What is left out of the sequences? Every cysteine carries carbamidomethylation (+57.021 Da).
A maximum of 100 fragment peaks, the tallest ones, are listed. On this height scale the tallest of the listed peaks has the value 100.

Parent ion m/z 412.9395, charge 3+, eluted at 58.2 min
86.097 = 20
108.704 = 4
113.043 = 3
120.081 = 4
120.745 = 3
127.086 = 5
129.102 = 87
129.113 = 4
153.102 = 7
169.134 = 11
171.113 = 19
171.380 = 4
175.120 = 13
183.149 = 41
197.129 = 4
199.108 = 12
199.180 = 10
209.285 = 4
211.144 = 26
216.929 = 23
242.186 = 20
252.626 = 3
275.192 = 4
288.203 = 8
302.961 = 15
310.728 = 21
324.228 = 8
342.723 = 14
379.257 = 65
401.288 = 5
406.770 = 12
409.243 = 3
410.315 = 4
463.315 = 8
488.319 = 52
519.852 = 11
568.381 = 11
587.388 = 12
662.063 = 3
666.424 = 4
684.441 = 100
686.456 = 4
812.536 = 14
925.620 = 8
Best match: TPILKPVSLLR
Confidence in the match: 0.99
Also possible: none in contention
Mods: none
Formula: C58H105N15O14
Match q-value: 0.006
Organism: Homo sapiens
Order not shown by the fragments: none
Assignments: y1 = 175.120, y2 = 288.203, y3 = 401.288, y4 = 488.319, y5 = 587.388, y6 = 684.441, y6++ = 342.723, y7 = 812.536, y7++ = 406.770, y8 = 925.620, y8++ = 463.315, y9++ = 519.852, y10++ = 568.381, y10+++ = 379.257, b2 = 199.108, y6-H2O = 666.424, a2 = 171.113, internal PV-CO = 169.134, internal PI-CO = 183.149, internal PV = 197.129, internal PI = 211.144, internal LK = 242.186, internal PIL = 324.228, immonium L/I = 86.097, immonium R = 129.113

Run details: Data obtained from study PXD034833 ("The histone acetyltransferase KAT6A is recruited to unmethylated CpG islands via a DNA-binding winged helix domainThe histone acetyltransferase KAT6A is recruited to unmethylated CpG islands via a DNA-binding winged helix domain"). Material from Homo sapiens was analysed. Recorded for this sample: strain: HEK293; material: cells; extract: FLAG immunoprecipitation. The peptides result from digestion with trypsin. The spectra come from Q Exactive HF, and fragmentation was by HCD.